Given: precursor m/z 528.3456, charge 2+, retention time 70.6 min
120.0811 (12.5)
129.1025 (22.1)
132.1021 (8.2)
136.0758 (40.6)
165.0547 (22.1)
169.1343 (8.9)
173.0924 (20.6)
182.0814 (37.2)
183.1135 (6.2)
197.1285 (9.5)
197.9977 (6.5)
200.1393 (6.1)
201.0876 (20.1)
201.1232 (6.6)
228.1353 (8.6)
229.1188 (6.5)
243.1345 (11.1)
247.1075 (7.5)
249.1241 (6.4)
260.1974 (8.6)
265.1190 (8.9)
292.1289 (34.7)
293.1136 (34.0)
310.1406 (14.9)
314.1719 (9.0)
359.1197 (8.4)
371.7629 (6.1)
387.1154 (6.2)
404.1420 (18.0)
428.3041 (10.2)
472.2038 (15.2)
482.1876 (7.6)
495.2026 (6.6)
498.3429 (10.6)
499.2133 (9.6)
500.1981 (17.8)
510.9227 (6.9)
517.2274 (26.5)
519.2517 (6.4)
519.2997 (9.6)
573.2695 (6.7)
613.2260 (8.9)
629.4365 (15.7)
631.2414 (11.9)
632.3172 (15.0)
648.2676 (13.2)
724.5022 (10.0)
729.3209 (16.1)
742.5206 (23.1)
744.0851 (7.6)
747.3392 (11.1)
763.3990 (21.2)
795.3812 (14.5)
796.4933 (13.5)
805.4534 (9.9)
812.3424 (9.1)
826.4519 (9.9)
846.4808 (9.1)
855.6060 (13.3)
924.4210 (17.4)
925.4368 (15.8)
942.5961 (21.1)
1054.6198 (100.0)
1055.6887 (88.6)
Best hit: AEIIKQLKI
Conf.: 90%
Also possible: none close
Modified residues: none
Chemical formula: C49H90N12O13
Monoisotopic mass: 1054.6750 Da
Bond coverage: 5 of 8
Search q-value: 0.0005
Measured neutral mass: 1054.677 Da
Peak assignments: 132.10 y1, 260.20 y2, 629.44 y5, 742.52 y6, 371.76 y6 2+, 855.61 y7, 428.30 y7 2+, 201.09 b2, 314.17 b3, 796.49 b7, 173.09 a2, 1055.69 precursor
Looks chimeric with: SSDNIMVQY/2 at m/z 528.74, with 182.08 y1, 310.14 y2, 404.14 b4, 517.23 b5, 648.27 b6, 747.34 b7

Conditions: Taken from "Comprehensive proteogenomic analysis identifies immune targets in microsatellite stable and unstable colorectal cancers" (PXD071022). This one is from Homo sapiens. Sample details: material: primary tumor tissue (large intestine); clinical group: mucinous adenocarcinoma; extract: HLA class I peptides (W6/32 immunoprecipitation). Digestion enzyme: none used. For these measurements the instrument was Orbitrap Ascend.